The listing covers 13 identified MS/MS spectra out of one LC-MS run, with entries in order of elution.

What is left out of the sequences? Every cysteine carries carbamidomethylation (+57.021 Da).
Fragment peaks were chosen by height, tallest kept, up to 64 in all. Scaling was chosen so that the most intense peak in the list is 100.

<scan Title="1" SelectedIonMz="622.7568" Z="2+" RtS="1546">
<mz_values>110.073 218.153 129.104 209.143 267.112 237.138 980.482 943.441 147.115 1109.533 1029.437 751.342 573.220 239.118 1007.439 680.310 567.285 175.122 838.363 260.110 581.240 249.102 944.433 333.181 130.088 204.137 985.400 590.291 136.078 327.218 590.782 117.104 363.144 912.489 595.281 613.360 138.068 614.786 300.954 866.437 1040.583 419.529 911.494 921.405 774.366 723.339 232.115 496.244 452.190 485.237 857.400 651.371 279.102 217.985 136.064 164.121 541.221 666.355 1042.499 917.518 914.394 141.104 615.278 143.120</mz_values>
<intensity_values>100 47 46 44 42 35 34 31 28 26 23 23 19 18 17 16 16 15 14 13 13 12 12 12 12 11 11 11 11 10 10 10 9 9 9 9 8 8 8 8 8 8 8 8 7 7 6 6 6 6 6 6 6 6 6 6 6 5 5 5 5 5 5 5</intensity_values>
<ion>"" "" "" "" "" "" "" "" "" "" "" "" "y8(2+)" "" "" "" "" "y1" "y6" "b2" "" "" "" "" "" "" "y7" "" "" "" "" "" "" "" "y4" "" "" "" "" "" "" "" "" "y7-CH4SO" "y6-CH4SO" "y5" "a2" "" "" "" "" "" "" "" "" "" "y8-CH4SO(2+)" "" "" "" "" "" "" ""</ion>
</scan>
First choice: VCM[Oxidation]DQCM[Oxidation]IR
Probability: 90%
Precursor mass error: +13.9 ppm | Neutral mass: 1243.499 Da | Residues the ladder does not order: C6-I8

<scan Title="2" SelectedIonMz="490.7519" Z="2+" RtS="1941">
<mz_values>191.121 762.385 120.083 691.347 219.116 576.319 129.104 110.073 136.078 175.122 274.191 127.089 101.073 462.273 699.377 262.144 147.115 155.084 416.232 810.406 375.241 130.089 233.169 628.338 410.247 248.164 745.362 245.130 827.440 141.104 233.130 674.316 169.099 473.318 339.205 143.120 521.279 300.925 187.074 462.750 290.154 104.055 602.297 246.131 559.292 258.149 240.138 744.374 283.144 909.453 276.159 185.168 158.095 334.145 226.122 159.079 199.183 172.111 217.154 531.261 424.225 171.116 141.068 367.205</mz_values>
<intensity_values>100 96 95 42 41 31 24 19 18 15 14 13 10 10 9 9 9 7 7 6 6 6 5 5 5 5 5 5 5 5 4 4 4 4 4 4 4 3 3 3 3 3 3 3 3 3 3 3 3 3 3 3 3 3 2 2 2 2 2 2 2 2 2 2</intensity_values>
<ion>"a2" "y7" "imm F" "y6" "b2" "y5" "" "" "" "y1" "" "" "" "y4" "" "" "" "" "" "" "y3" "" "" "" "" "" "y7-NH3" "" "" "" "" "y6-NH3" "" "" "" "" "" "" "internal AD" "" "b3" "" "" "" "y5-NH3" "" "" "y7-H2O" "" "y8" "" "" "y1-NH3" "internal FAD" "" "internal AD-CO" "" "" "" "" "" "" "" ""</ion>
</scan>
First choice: AFADNSSLR
Probability: 99%
Precursor mass error: +17.3 ppm | Organism: Brochothrix thermosphacta | Neutral mass: 979.489 Da | Residues the ladder does not order: S7-L8

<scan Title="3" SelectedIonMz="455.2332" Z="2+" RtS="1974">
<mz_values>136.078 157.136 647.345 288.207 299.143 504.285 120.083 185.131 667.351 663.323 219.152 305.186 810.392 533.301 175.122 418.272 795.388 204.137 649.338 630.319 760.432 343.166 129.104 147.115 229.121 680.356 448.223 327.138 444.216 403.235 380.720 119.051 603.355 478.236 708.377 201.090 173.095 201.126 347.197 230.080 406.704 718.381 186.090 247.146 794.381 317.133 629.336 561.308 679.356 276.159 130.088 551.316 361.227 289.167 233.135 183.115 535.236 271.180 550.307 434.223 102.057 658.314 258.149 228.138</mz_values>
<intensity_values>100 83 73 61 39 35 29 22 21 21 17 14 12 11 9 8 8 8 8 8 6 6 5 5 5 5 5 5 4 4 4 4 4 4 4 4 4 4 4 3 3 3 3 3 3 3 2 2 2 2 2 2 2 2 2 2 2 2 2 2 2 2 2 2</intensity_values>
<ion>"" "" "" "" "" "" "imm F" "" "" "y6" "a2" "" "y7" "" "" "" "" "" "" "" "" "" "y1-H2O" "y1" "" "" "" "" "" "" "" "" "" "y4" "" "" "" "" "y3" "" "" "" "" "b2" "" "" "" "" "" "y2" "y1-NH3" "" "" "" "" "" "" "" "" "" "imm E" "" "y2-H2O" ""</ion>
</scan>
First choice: VFGQMAEK
Probability: 90%
Precursor mass error: +10.2 ppm | Organism: Brochothrix thermosphacta | Neutral mass: 908.452 Da | Residues the ladder does not order: G3-Q4

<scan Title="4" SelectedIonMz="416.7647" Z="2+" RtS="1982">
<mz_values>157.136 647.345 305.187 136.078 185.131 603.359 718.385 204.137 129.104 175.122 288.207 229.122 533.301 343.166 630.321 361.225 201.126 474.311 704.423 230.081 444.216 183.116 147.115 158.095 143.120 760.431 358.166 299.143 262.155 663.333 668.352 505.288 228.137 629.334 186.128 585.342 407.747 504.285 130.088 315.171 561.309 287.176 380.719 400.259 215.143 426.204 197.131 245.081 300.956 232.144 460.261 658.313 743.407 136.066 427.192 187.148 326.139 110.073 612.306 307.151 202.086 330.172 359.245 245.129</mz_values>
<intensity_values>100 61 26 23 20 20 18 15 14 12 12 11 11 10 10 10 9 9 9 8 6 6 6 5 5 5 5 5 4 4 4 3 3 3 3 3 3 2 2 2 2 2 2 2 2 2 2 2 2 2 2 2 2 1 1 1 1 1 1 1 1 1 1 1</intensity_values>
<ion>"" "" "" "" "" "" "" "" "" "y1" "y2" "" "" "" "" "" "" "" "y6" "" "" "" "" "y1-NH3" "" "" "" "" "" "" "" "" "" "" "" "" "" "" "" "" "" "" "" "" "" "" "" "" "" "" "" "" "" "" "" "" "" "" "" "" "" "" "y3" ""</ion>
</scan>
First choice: KTMIALR
Probability: 90%
Precursor mass error: +17.8 ppm | Neutral mass: 831.515 Da | Residues the ladder does not order: T2-I4
Likely interfering peptide: ALNDLTGK, 2+, precursor 416.24. Ions: 147.115: y1; 185.131: b2; 204.137: y2; 305.187: y3; 533.301: y5; 647.345: y6; 760.431: y7

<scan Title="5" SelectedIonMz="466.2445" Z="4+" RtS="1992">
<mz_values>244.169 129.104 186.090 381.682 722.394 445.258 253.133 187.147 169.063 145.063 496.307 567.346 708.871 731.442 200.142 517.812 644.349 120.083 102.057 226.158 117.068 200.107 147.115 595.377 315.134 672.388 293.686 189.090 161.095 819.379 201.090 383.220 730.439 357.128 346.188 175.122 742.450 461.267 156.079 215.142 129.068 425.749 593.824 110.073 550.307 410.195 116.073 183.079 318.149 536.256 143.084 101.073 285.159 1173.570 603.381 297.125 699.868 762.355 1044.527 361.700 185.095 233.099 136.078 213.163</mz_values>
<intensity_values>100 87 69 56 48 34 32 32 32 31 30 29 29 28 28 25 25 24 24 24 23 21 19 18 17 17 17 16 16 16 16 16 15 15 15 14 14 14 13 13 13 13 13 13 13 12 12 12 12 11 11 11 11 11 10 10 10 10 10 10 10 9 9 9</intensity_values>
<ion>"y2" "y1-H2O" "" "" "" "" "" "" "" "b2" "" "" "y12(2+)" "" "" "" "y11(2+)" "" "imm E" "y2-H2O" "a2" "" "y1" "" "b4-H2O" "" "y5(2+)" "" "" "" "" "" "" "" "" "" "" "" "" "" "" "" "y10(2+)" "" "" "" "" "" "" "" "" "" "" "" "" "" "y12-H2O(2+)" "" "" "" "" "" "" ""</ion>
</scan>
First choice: SGSTIETTMRPDDKVPK
Probability: 90%
Precursor mass error: +12.7 ppm | Organism: Brochothrix thermosphacta | Neutral mass: 1860.949 Da | Residues the ladder does not order: S1-G2, S3-I5, T8-D12, D13-V15
Likely interfering peptide: TSFVIAHR, 2+, precursor 465.77. Ions: 175.122: y1; 189.090: b2; 383.220: y3; 496.307: y4; 595.377: y5; 742.450: y6

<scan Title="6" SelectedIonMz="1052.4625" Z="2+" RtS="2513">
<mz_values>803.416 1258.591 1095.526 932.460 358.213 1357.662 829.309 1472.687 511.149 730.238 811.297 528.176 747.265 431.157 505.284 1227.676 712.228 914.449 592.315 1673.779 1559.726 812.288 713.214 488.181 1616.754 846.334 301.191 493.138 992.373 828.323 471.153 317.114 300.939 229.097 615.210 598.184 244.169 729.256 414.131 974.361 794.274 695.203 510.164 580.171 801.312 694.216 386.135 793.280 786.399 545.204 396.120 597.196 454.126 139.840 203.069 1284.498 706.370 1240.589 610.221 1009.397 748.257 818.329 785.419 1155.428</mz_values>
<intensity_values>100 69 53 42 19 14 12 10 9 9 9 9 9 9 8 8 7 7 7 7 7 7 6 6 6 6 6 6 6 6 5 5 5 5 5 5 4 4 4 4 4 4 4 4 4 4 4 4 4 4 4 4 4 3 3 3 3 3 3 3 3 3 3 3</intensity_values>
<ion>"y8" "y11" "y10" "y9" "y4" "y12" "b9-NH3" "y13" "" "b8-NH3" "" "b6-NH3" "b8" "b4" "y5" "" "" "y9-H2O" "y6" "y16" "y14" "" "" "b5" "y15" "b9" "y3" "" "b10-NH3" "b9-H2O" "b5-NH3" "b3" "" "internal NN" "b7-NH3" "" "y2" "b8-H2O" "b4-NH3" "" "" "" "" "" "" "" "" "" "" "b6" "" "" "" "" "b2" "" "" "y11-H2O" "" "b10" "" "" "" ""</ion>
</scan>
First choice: SDNNGGSDVYYEPNSFGGPK
Probability: 99%
Precursor mass error: +13.6 ppm | Neutral mass: 2102.910 Da | Residues the ladder does not order: S1-D2, P13-N14, P19-K20

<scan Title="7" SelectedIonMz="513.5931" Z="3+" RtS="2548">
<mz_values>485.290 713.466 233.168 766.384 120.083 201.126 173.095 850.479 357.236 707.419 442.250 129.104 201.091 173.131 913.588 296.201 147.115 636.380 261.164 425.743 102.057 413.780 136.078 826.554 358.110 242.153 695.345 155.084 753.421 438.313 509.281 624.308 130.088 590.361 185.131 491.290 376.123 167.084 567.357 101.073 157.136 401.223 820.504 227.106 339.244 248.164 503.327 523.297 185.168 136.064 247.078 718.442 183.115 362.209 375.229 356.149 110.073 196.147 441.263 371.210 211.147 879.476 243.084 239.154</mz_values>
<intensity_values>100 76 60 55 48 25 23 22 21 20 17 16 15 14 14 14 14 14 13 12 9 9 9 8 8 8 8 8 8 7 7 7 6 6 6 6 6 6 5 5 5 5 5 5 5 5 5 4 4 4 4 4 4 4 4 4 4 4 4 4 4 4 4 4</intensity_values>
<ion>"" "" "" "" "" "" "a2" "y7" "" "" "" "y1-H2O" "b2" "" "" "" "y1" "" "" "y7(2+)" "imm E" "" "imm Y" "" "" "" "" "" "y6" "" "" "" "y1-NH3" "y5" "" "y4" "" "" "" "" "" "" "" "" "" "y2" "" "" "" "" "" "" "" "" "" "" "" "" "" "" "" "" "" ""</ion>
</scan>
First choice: AEEMDLPYVDKTK
Probability: 90%
Precursor mass error: +15.6 ppm | Organism: Brochothrix thermosphacta | Neutral mass: 1537.757 Da | Residues the ladder does not order: A1-E2, E3-L6, D10-K11
Likely interfering peptide: FIAADFNTK, 2+, precursor 513.77. Ions: 261.164: b2; 362.209: y3; 509.281: y4; 624.308: y5; 695.345: y6; 766.384: y7

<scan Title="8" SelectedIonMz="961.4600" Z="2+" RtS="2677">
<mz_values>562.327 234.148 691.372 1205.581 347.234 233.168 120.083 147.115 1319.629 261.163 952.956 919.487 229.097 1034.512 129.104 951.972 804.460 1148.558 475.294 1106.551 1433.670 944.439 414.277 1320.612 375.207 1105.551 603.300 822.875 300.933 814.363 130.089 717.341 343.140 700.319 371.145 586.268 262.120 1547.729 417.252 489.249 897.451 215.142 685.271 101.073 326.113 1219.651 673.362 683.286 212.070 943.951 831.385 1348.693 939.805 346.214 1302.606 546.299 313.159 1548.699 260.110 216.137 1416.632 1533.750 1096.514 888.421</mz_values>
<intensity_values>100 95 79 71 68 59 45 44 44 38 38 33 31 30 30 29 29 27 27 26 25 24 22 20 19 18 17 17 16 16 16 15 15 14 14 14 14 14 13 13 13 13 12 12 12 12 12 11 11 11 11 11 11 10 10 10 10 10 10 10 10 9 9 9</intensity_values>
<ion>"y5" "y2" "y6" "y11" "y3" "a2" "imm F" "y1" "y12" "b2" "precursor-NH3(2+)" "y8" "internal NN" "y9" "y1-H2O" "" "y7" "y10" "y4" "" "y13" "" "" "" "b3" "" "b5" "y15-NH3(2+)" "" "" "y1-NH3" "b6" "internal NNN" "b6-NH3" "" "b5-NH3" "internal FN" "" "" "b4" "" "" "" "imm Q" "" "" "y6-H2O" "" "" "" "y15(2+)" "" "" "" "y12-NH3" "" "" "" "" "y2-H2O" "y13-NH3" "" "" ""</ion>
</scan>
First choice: LFNNNNGNDDIESQLSK
Probability: 99%
Precursor mass error: +12.5 ppm | Organism: Brochothrix thermosphacta | Neutral mass: 1920.905 Da | Residues the ladder does not order: L1-F2

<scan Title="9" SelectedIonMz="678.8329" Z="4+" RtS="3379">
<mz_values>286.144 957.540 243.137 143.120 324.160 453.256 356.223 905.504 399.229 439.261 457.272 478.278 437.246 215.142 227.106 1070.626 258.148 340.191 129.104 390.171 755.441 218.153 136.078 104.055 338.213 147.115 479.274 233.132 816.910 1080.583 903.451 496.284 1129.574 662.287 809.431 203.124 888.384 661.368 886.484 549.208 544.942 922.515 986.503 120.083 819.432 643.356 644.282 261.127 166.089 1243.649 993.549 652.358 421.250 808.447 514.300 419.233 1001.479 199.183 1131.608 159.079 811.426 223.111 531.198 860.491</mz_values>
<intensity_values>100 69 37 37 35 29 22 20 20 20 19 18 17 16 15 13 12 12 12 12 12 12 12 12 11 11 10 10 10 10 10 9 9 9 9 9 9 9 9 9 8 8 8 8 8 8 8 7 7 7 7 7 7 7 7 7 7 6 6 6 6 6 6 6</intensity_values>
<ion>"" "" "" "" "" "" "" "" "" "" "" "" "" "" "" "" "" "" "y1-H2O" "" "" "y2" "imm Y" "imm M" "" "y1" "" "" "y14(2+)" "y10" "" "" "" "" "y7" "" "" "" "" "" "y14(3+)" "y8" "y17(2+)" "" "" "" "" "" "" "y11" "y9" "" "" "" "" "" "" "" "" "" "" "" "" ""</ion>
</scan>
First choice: MMTYTLPELPYEYSALEPHIDAK
Probability: 90%
Precursor mass error: +6.0 ppm | Organism: Brochothrix thermosphacta | Neutral mass: 2711.302 Da | Residues the ladder does not order: M1-L6, P7-L9, P10-E12, E17-D21
Likely interfering peptide: KIGVDEIMAGDPGVFQVMK, 3+, precursor 678.70. Ions: 652.358: y5; 755.441: b7; 808.447: y7; 886.484: b8; 905.504: y8; 1129.574: b11

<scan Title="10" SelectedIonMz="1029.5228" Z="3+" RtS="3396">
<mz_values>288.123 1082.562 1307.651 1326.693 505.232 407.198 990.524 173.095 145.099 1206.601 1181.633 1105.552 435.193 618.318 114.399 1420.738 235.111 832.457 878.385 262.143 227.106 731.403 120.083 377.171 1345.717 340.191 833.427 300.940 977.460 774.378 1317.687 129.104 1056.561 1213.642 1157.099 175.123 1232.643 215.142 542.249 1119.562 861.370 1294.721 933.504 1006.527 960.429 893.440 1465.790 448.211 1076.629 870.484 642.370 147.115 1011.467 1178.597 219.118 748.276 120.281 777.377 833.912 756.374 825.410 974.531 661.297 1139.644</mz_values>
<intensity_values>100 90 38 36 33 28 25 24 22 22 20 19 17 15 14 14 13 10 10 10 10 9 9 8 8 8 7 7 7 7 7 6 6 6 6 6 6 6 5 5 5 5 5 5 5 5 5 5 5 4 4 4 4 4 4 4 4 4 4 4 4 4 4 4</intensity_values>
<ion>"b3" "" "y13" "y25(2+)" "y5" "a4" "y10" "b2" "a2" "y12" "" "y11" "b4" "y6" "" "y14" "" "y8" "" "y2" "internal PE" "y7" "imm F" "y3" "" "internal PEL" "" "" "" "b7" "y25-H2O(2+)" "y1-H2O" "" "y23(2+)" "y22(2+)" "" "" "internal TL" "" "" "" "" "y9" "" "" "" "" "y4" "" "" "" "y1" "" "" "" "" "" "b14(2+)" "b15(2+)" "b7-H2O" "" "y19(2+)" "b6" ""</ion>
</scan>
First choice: TADFPELSDYKGQTLITTDGTTLLGADDK
Probability: 99%
Precursor mass error: +15.8 ppm | Organism: Brochothrix thermosphacta | Neutral mass: 3085.547 Da | Residues the ladder does not order: T1-A2, P5-E6, S8-Y10, K11-T14

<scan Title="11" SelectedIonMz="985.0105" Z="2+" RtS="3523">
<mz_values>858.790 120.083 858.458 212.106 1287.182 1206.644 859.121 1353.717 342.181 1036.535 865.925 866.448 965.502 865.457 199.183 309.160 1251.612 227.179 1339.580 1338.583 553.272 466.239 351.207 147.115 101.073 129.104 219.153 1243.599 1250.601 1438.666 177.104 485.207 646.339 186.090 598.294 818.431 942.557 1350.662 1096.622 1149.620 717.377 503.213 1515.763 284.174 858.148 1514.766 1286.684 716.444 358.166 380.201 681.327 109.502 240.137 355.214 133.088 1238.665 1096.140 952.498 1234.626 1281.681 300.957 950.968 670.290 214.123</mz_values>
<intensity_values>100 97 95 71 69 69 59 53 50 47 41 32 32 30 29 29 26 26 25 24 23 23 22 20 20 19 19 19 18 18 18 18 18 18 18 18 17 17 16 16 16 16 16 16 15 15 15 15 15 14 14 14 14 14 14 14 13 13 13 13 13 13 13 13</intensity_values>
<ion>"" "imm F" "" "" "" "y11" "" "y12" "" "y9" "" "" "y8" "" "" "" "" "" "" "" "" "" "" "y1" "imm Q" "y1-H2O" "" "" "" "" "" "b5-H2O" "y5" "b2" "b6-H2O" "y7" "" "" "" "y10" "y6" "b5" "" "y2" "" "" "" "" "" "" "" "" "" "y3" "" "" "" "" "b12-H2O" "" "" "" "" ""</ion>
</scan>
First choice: ANTDTLFGLAFTAYQAHK
Probability: 99%
Precursor mass error: +16.4 ppm | Neutral mass: 1968.006 Da | Residues the ladder does not order: A1-N2, T3-T5, Y14-Q15

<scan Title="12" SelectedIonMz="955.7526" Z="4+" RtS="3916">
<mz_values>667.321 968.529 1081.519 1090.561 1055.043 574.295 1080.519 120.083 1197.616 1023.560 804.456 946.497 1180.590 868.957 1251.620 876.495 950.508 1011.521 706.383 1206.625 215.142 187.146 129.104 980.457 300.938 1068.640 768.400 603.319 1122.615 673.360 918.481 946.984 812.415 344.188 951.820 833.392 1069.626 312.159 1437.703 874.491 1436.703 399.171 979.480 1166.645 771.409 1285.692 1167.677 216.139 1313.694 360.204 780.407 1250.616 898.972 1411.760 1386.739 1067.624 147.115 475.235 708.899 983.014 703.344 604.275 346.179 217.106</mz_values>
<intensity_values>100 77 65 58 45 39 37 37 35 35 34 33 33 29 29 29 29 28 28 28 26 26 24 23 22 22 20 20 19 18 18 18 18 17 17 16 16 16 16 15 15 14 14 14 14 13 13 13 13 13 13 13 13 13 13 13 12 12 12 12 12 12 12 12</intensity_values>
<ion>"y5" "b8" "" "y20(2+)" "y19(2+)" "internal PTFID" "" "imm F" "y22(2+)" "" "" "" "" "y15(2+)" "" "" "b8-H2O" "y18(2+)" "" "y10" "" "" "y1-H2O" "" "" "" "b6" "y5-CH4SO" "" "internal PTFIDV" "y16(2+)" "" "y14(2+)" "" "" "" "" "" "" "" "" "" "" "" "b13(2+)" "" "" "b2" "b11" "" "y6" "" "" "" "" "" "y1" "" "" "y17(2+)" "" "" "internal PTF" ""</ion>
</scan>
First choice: SKYEFLTVPTFIDVASGEVLSDSKPDTIIPFM[Oxidation]EK
Probability: 90%
Precursor mass error: +15.6 ppm | Organism: Brochothrix thermosphacta | Neutral mass: 3818.981 Da | Residues the ladder does not order: S1-K2, Y3-L6, T7-V8, P9-F11, S21-K24, P25-I28, P30-E33
Likely interfering peptide: TLEEGQAVTFEVEDGQR, 2+, precursor 954.47. Ions: 215.142: b2; 344.188: b3; 360.204: y3; 475.235: y4; 604.275: y5; 703.344: y6; 1250.616: y11

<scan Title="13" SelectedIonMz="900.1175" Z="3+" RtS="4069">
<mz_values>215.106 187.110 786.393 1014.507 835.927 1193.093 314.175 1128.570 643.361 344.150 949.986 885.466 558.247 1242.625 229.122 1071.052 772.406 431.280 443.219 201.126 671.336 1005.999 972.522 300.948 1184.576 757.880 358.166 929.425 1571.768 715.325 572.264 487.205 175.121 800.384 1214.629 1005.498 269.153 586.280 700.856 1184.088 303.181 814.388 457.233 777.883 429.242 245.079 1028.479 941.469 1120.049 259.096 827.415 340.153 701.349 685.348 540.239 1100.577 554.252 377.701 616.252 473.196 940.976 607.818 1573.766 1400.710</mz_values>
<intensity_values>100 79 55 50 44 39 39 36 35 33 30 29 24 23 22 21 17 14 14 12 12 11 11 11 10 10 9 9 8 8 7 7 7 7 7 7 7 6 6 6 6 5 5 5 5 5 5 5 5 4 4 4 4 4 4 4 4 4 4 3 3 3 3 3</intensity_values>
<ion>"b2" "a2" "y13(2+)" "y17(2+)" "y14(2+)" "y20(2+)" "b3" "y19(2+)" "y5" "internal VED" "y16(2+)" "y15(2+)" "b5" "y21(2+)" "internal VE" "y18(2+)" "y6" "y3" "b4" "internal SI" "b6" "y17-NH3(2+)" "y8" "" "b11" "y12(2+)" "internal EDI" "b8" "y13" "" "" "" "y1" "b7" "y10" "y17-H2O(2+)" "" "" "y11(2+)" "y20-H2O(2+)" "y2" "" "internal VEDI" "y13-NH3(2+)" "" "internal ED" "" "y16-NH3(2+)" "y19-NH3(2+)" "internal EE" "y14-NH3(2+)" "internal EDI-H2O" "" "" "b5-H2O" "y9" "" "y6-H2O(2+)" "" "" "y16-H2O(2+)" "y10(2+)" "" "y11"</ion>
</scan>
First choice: DVVEDIEEVVGNWNQSIEPDKQR
Probability: 99%
Precursor mass error: +15.7 ppm | Neutral mass: 2697.331 Da | Residues the ladder does not order: D1-V2, S16-I17, P19-D20

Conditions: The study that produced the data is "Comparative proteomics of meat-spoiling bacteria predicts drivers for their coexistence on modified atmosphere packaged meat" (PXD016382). Sample conditions: material: bacterial cells; medium: meat simulation medium; time: exponential growth phase. Protease used: trypsin. Acquisition: HCD on Q Exactive HF-X.